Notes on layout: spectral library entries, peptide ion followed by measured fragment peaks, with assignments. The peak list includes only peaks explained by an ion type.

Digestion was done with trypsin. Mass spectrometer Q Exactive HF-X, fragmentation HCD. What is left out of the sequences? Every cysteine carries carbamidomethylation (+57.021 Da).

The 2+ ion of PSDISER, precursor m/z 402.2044
157.0997 | 0.218 a2
158.0945 | 0.038 y1-NH3
175.1218 | 0.197 y1
185.0950 | 0.145 b2
282.1121 | 0.038 b3-H2O
300.1227 | 0.106 b3
374.1720 | 0.036 y3-NH3
391.2008 | 0.147 y3
393.1968 | 0.036 p-H2O++
504.2843 | 0.332 y4
619.3137 | 0.414 y5
688.3388 | 0.036 y6-H2O
706.3470 | 1.000 y6
Match probability: 98%

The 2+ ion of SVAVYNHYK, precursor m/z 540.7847
110.0730 | 0.046 Imm-H
129.1043 | 0.188 y1-H2O
130.0887 | 0.055 y1-NH3
136.0778 | 0.092 Imm-Y
143.1200 | 0.146 int. VA-CO
147.1150 | 0.118 y1
159.1152 | 1.000 a2
171.1154 | 0.160 int. VA
187.1105 | 0.444 b2
258.1486 | 0.235 b3
310.1812 | 0.054 y2
362.6809 | 0.031 y5++
412.2127 | 0.040 y6++
415.1779 | 0.079 int. YNH
447.2421 | 0.079 y3
447.7334 | 0.097 y7++
514.2457 | 0.121 int. VYNH
561.2872 | 0.074 y4
707.3253 | 0.052 y5-NH3
724.3519 | 0.269 y5
823.4202 | 0.135 y6
877.4362 | 0.071 y7-NH3
894.4593 | 0.408 y7
Match probability: 99%